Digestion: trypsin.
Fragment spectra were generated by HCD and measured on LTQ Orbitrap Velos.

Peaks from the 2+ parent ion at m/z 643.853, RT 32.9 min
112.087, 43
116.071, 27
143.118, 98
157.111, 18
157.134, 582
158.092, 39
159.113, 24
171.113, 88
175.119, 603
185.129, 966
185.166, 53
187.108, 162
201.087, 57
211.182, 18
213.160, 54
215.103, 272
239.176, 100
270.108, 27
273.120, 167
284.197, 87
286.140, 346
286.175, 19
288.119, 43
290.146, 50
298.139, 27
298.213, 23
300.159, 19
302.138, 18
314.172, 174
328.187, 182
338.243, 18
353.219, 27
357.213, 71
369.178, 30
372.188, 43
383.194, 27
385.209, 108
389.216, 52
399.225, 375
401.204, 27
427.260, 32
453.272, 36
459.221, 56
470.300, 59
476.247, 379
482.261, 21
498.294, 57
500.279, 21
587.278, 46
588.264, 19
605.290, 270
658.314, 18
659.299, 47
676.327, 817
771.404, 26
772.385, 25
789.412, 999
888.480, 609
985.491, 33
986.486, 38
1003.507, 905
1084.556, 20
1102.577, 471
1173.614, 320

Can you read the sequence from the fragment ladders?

Taking the precursor at m/z 643.853 with its charge of 2+, we get a neutral mass of 1285.691 Da.

y ions in order from the C-terminus, measured from water plus a proton (19.018):
y1 175.119: +156.101 = R
y2 290.146: +115.027 = D
y3 389.216: +99.070 = V
y4 476.247: +87.031 = S
y5 605.290: +129.043 = E
y6 676.327: +71.037 = A
y7 789.412: +113.085 = L/I
y8 888.480: +99.068 = V
y9 1003.507: +115.027 = D
y10 1102.577: +99.070 = V
y11 1173.614: +71.037 = A
From the last y ion to the intact peptide (MH+): 113.08 = L/I

Beginning at a proton (1.007), read the b ions from the N-terminus:
b2 185.129: +184.122 = a gap, perhaps A + L/I
b3 284.197: +99.068 = V
b4 399.225: +115.028 = D
b5 498.294: +99.069 = V

The sequence assigned to this spectrum is IAVDVLAESVDR, and its computed mass is 1285.688 Da. These steps cannot tell L from I.

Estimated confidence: 0.99
Fragment matches:
- 789.412: y7
- 185.129: b2
- 1003.507: y9
- 676.327: y6
- 888.480: y8
- 175.119: y1
- 157.134: a2
- 1102.577: y10
- 476.247: y4
- 399.225: b4
- 286.140: internal AVD
- 1173.614: y11
- 215.103: internal VD
- 605.290: y5
- 328.187: internal DVL
- 314.172: internal VDV
- 273.120: y2-17
- 187.108: internal SV
- 385.209: internal AVDV
- 143.118: internal AV-28
- 171.113: internal AV
- 284.197: b3
- 470.300: a5
- 498.294: b5
- 201.087: internal AE
- 459.221: y4-17
- 213.160: internal VL
- 185.166: internal VL-28
- 389.216: y3
- 290.146: y2
- 659.299: y6-17
- 587.278: y5-18
- 112.087: Imm-R-17
- 372.188: y3-17
- 288.119: internal AES
- 158.092: y1-17
- 986.486: y9-17
- 985.491: y9-18
- 270.108: internal AES-18
- 401.204: internal LAES
- 771.404: y7-18
- 772.385: y7-17
- 159.113: internal SV-28
- 1084.556: y10-18
- 588.264: y5-17
- 658.314: y6-18
- 302.138: internal SVD